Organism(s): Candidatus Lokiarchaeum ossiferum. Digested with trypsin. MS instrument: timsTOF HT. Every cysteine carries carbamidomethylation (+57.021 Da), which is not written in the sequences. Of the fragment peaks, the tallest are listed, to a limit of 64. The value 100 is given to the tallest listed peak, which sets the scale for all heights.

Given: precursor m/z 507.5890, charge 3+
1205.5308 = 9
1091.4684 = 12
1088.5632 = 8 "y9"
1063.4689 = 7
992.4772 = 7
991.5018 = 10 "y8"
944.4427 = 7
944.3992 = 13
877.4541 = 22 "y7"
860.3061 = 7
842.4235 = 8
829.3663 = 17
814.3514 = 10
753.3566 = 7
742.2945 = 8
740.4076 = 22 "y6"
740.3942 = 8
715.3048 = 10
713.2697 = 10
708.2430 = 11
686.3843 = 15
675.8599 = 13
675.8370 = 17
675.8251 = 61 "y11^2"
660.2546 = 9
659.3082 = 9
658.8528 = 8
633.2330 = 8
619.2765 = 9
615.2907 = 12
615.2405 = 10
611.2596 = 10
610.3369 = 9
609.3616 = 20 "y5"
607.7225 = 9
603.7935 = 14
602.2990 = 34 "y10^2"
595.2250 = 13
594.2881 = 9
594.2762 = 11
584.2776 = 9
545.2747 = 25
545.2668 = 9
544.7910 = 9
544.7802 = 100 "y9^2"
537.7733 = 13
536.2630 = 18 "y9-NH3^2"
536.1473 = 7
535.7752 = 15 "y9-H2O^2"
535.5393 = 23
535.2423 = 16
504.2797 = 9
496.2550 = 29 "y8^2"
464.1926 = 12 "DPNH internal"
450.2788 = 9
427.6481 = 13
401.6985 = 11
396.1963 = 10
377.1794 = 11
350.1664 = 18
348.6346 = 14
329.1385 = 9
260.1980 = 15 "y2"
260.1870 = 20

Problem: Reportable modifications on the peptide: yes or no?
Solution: Modifications to report: none.

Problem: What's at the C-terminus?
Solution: K (lysine).

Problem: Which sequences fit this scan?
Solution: GLFDPNHMSYVLK, probability 0.99

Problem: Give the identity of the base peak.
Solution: Assignment for m/z 544.7802: y9^2, i.e. the last 9 residues (PNHMSYVLK), charge 2+.

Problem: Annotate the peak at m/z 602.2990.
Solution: The signal at m/z 602.2990 corresponds to y10^2, namely the last 10 residues (DPNHMSYVLK), charge 2+.

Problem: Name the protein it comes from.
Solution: Zinc-ribbon domain-containing protein (NEF87_000664, A0ABY6HLJ1), residues 65 to 77.

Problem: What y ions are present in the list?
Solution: y2, y5, y6, y7, y8, y9, y10 and y11.